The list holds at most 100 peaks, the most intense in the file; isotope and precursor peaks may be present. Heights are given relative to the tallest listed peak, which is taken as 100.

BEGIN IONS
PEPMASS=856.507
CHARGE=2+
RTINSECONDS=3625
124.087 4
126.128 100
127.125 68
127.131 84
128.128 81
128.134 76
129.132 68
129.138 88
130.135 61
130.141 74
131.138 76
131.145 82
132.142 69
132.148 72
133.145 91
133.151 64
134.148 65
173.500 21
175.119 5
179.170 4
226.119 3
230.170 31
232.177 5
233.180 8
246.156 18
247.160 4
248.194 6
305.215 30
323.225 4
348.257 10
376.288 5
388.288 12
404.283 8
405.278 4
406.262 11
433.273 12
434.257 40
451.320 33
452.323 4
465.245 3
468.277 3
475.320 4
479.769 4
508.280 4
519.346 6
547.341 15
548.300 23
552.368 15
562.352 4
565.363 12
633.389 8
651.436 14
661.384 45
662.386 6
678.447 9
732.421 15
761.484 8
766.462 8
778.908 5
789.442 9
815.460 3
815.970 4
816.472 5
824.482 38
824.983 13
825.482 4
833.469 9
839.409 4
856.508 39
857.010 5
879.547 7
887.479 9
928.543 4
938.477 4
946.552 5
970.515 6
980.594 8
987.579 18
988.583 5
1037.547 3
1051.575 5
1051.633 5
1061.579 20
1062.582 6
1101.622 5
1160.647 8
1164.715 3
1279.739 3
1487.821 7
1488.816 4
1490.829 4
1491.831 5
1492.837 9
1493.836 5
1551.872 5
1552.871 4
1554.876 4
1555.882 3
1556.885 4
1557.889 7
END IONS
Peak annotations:
451.320,y1 +K(tmtpro)
552.368,y2 +T
651.436,y3 +V
766.462,y4 +D
879.547,y5 +L
980.594,y6 +T
1051.633,y7 +A
1164.715,y8 +L
1279.739,y9 +D
433.273,b1 +(tmtpro)-Q
548.300,b2 +D
661.384,b3 +L
732.421,b4 +A
833.469,b5 +T
946.552,b6 +L
1061.579,b7 +D
1160.647,b8 +V
815.460,b5-H2O
928.543,b6-H2O
405.278,a1
633.389,a3
856.508,precursor^2+
305.215,intact tag
126.128,reporter ion
127.125,reporter ion
127.131,reporter ion
128.128,reporter ion
128.134,reporter ion
129.132,reporter ion
129.138,reporter ion
130.135,reporter ion
130.141,reporter ion
131.138,reporter ion
131.145,reporter ion
132.142,reporter ion
132.148,reporter ion
133.145,reporter ion
133.151,reporter ion
134.148,reporter ion
452.323,y1 13C
662.386,b3 13C
857.010,precursor^2+ 13C
1062.582,b7 13C
Match: (tmtpro)-QDLATLDVTK(tmtpro), 99%
Elemental formula: C63[13C]14H132N14[15N]4O24; Calculated monoisotopic mass: 1711.0013 Da; Intensity explained: 77%; Measured neutral mass: 1710.999 Da

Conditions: organism=Rattus norvegicus. Experimental condition: material: whole brain. Proteolysis was carried out with trypsin. MS/MS on Orbitrap Fusion, fragmentation by HCD.